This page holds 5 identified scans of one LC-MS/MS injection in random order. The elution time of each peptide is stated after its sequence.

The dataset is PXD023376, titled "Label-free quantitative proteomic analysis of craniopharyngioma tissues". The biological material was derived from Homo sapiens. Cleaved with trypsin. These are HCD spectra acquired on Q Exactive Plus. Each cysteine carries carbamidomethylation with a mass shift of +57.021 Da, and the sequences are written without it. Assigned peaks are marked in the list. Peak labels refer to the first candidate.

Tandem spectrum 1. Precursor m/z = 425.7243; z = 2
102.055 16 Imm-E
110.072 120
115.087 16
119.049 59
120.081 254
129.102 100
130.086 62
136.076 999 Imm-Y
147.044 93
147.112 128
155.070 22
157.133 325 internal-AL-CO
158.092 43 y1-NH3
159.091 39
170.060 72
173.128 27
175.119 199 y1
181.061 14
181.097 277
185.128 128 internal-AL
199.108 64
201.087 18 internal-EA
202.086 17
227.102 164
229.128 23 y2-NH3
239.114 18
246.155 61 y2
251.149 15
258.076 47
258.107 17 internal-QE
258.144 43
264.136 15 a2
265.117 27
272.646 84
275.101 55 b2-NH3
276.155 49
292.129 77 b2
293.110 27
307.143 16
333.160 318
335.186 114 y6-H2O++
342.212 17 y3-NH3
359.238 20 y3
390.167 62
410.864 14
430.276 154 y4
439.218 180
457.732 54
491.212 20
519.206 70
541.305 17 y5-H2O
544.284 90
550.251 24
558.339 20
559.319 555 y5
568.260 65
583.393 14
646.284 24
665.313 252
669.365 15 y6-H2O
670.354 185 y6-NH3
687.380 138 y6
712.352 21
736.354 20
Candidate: YQEALAR (confidence 99%)
RT (min): 23.5

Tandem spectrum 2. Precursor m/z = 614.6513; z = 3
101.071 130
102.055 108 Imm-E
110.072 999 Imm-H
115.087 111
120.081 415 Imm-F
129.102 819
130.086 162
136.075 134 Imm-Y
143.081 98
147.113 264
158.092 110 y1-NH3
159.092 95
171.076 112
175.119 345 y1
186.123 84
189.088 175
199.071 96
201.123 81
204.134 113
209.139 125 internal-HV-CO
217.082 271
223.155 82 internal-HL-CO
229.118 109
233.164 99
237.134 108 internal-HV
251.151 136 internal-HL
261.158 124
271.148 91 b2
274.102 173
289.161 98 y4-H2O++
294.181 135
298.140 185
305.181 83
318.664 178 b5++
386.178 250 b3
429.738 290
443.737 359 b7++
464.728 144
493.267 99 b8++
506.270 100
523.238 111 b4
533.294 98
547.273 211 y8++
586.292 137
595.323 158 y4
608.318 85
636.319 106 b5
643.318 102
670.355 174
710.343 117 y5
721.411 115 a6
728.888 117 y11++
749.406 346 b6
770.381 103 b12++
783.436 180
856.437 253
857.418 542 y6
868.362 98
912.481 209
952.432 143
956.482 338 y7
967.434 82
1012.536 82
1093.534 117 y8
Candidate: NRN(deam)HLLHVFDEYKR (confidence 85%) or N(deam)RNHLLHVFDEYKR (confidence 15%)
RT (min): 41.3

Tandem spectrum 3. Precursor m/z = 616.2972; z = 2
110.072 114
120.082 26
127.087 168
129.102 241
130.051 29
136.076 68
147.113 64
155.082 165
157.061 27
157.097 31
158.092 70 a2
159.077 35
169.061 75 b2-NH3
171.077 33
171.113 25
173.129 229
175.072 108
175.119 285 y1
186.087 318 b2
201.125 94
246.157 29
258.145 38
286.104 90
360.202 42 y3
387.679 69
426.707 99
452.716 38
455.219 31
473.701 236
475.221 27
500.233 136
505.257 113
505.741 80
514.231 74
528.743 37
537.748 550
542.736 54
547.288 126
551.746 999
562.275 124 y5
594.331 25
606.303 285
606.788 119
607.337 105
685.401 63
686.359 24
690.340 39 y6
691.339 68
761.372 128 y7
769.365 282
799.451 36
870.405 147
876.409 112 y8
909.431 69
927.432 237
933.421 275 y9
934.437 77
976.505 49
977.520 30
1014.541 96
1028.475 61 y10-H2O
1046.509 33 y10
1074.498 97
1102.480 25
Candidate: ANIGDAQAMGQR (confidence 99%)
RT (min): 27.9

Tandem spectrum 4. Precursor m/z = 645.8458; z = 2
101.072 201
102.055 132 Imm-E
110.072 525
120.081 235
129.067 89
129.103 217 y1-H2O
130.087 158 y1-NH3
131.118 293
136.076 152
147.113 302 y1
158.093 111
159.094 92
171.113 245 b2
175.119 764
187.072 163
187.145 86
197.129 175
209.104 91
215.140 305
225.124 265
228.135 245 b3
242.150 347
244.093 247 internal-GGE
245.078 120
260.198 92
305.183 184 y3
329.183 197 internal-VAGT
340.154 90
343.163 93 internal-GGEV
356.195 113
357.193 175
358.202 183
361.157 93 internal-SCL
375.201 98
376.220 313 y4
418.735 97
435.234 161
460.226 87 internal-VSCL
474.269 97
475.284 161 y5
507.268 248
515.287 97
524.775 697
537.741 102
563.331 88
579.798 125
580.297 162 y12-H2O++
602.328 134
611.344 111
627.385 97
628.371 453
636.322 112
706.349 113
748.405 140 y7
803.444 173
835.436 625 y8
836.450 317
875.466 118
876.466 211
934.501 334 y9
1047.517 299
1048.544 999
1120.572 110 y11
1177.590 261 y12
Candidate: LGGEVSCLVAGTK (confidence 90%)
RT (min): 62.4

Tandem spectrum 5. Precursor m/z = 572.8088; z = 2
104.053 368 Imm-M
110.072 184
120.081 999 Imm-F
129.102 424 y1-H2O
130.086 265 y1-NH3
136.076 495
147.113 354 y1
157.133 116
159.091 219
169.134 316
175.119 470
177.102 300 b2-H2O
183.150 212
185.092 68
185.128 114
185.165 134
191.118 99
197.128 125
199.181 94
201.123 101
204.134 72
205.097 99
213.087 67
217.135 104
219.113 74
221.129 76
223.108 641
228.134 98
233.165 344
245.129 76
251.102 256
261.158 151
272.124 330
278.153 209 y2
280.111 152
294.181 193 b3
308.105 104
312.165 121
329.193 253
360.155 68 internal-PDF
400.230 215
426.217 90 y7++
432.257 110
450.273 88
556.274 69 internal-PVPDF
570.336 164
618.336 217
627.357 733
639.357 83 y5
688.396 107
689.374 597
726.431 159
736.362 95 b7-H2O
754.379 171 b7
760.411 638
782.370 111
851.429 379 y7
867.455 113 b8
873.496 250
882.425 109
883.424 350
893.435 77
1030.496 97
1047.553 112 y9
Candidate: PPVPDFTIMK (confidence 90%)
Likely also present: GDVLAAWSGIR [z=2] - y1 175.119, b3 272.124, y4 432.257, y5 618.336, y6 689.374, y7 760.411, y8 873.496
RT (min): 110.8